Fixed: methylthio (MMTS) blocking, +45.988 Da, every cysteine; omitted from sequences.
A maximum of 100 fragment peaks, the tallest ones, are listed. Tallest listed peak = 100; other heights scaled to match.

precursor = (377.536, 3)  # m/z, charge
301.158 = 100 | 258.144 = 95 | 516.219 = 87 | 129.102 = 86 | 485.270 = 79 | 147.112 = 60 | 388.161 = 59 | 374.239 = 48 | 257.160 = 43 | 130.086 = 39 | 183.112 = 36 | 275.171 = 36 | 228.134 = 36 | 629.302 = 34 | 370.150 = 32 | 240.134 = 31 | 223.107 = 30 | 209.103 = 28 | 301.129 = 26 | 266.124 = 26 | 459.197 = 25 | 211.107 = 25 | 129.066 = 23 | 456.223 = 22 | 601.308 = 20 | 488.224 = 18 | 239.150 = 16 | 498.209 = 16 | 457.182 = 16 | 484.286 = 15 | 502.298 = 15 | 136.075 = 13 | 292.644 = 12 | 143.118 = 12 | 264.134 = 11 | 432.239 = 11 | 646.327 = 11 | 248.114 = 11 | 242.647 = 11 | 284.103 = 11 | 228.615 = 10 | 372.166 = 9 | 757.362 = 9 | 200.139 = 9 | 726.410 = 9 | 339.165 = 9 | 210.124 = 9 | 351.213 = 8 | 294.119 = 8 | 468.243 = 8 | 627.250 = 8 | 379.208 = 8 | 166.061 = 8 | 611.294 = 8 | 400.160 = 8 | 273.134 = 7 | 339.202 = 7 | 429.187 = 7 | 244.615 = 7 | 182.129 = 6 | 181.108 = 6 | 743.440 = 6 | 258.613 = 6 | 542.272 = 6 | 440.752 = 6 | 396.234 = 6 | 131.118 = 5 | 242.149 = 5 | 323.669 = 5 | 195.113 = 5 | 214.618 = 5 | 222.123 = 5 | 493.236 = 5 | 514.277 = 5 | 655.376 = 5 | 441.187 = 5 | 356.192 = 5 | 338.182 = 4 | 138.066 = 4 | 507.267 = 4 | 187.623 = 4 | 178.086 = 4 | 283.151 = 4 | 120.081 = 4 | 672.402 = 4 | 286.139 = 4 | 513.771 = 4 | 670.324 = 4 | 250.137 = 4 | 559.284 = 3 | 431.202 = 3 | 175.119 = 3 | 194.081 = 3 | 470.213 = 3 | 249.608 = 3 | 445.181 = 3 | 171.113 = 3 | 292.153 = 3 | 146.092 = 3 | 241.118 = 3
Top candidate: SYHAGLQVQK, very strong
Mods: none
Elemental formula: C50H79N15O15
Monoisotopic mass: 1129.5880 Da
Intensity explained: 69%
Precursor neutral mass: 1129.586 Da
Cleavage: one end was not made by the enzyme
Residues whose order the peaks leave open: S1-Y2
Explained peaks: 129.07 = internal AG, 129.10 = y_1-H2O+, 130.09 = y_1-NH3+, 136.08 = Y immonium, 143.12 = internal GL-CO, 147.11 = y_1+, 171.11 = internal GL, 181.11 = internal HA-CO, 187.62 = y_3++, 200.14 = internal QV-CO, 209.10 = internal HA, 223.11 = a_2+, 228.13 = internal QV, 242.15 = internal LQ, 249.61 = b_5-H2O++, 257.16 = y_2-H2O+, 258.14 = y_2-NH3+, 258.61 = b_5++, 266.12 = internal HAG, 273.13 = internal YH-CO, 275.17 = y_2+, 301.13 = internal YH, 356.19 = internal QVQ, 370.15 = b_3-H2O+, 372.17 = internal YHA, 374.24 = y_3+, 379.21 = internal HAGL, 388.16 = b_3+, 429.19 = internal YHAG, 431.20 = a_4+, 432.24 = y_8-NH3++, 440.75 = y_8++, 441.19 = b_4-H2O+, 459.20 = b_4+, 484.29 = y_4-H2O+, 485.27 = y_4-NH3+, 488.22 = a_5+, 498.21 = b_5-H2O+, 502.30 = y_4+, 513.77 = y_9-NH3++, 516.22 = b_5+, 601.31 = a_6+, 611.29 = b_6-H2O+, 629.30 = b_6+, 655.38 = y_6-NH3+, 672.40 = y_6+, 726.41 = y_7-NH3+, 743.44 = y_7+, 757.36 = b_7+

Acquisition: The sample material stems from Marchantia polymorpha. Proteins were cut into peptides with trypsin. The mass spectrometer used was Orbitrap Exploris 480, with HCD as the fragmentation method.